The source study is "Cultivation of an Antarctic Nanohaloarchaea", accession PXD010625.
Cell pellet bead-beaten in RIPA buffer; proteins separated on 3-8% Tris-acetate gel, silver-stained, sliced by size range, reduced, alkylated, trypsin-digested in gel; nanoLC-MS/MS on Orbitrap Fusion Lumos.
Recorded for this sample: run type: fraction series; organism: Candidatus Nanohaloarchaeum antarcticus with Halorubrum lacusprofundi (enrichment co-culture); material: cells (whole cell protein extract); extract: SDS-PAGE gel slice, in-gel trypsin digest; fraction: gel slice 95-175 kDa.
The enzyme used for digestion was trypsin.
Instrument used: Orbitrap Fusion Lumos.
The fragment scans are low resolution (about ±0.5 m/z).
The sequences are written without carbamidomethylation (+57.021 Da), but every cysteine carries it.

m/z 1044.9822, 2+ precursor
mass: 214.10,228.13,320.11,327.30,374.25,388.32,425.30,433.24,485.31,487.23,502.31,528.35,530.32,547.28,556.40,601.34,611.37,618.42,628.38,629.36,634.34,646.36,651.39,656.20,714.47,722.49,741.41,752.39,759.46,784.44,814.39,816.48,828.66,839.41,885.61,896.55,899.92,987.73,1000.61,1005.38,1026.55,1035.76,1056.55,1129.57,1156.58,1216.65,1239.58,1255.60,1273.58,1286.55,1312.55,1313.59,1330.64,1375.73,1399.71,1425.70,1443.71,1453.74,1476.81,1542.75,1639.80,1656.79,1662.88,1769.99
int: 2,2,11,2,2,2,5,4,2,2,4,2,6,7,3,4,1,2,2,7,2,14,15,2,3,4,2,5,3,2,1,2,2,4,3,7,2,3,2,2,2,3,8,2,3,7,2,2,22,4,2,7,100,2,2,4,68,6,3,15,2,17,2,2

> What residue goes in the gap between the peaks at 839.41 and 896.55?
The difference is 57.14, which corresponds to glycine (G), residue mass 57.02.

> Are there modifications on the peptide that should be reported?
No modifications to list.

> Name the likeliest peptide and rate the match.
1. DGFLNVIGGCCGSTPEHIR | almost certain

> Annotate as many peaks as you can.
320.11	b3
425.30	y3
433.24	b4
530.32	b5-NH3
547.28	b5
628.38	b6-H2O
629.36	b6-NH3
634.34	y5-NH3
646.36	b6
651.39	y5
722.49	y13++
741.41	b7-H2O
752.39	y6
759.46	b7
816.48	b8
839.41	y7
885.61	y16++
896.55	y8
987.73	y18++
1056.55	y9
1216.65	y10
1255.60	y11-H2O
1273.58	y11
1312.55	y12-H2O
1313.59	y12-NH3
1330.64	y12
1425.70	y13-H2O
1443.71	y13
1542.75	y14
1639.80	y15-NH3
1656.79	y15

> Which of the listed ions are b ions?
b3, b4, b5, b6, b7 and b8.